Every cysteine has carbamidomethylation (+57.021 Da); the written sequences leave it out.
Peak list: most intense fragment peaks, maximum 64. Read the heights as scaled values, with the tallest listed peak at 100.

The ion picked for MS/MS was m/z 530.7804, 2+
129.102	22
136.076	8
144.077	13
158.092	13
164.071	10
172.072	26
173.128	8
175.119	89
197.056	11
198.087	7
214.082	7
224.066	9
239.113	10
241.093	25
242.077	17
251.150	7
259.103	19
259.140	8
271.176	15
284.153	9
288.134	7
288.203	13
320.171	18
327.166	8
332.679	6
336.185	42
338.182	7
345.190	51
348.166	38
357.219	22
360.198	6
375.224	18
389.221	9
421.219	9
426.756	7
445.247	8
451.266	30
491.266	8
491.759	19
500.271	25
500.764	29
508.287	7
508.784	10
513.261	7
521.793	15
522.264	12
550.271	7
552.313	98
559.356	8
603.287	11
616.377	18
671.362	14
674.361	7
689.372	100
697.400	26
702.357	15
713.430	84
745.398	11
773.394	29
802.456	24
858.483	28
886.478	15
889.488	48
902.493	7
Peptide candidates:
1) (+43.01)-QSLHTYLR [0.99]
Modified residues: carbamylation on the N-terminus | Matched intensity: 54% | Bond coverage: 7 of 7 | From protein: Nucleolar protein 56 (NOP56, O00567) | Residues: 279-286 | Organism: Homo sapiens | Residues whose order the peaks leave open: none
Labelled peaks: 689.372 is y5 | 552.313 is y4 | 175.119 is y1 | 345.190 is y5 2+ | 889.488 is y7 | 336.185 is y5-H2O 2+ | 451.266 is y3 | 172.072 is b1 | 241.093 is b2-H2O | 802.456 is y6 | 259.103 is b2 | 320.171 is int(SLH-H2O) | 242.077 is b2-NH3 | 271.176 is y2-NH3 | 671.362 is y5-H2O | 288.203 is y2 | 158.092 is y1-NH3 | 144.077 is a1 | 522.264 is prec-NH3 2+ | 239.113 is int(HT) | 136.076 is imm Y | 445.247 is y7 2+ | 251.150 is int(LH) | 338.182 is int(SLH)

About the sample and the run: Source species: Homo sapiens. Sample details: clinical group: histologically normal; time: adult; material: natural killer cells; extract: basic reversed-phase peptide fractionation; method: basic reversed-phase fractionation, LTQ Orbitrap Elite; fraction: 12. Digest: trypsin. Tandem mass spectra were obtained by HCD.